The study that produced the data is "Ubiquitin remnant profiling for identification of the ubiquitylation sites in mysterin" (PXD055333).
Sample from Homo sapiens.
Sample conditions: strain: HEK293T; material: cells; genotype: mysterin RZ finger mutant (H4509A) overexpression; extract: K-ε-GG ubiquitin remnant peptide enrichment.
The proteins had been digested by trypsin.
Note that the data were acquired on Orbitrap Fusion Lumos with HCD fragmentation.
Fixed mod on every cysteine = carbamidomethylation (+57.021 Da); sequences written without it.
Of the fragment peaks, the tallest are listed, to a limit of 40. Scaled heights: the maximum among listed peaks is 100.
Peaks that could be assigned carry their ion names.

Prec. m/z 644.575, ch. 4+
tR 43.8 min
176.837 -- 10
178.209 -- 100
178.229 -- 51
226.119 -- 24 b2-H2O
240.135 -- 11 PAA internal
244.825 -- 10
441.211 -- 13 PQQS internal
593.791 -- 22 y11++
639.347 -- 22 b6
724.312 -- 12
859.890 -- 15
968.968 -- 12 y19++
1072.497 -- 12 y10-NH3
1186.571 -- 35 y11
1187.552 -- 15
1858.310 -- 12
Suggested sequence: DKAPVQPQQSPAAAPGGTDEK[GG]PSGK [40%]; DKAPVQPQQSPAAAPGGTDEKPSGK[GG] [20%]
Precursor neutral mass: 2574.271 Da